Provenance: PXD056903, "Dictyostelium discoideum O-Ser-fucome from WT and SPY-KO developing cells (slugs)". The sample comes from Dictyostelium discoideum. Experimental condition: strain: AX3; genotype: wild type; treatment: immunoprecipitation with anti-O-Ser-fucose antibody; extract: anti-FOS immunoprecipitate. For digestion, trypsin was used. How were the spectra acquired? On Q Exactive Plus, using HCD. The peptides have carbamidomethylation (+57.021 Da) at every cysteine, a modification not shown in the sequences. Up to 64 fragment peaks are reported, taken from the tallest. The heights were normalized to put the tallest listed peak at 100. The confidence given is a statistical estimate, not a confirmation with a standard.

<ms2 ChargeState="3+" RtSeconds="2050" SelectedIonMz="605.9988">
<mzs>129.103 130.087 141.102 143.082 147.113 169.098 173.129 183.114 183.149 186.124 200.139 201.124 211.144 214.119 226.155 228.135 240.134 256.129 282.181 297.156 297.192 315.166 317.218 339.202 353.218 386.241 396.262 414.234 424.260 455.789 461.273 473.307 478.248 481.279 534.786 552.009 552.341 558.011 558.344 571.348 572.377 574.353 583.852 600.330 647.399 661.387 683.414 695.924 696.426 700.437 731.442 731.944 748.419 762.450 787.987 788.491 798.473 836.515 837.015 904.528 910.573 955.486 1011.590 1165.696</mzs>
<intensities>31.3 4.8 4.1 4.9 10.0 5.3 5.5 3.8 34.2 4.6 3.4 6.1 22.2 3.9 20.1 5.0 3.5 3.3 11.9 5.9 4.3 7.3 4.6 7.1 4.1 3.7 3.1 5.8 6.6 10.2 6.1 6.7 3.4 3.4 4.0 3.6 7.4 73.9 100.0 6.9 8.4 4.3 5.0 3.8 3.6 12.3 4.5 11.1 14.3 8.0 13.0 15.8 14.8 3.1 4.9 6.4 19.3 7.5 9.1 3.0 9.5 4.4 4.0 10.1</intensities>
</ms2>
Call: IKDQENLNLSSLSNIK [good, 90%]
Formula: C77H134N22O28
Calculated monoisotopic mass: 1814.9738 Da
Error: +0.4 ppm
Bond coverage: 6 of 15
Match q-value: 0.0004
Organism: Dictyostelium discoideum
Order not shown by the fragments: I1-N8, S13-I15
Peak annotations: y1 147.11, y4 461.27, y5 574.35, y6 661.39, y7 748.42, b8 955.49, b8 2+ 478.25, b9 2+ 534.79, y1-H2O 129.10, y1-NH3 130.09, b3-H2O 339.20, precursor-NH3 3+ 600.33
Likely also present: AAPLAPKPGTPLQVGVGLK (3+), giving b2 143.08, b3 240.13, y3 317.22, b4 353.22, y5 473.31, y6 572.38, y7 700.44, b10 904.53, y9 910.57, y12 1165.70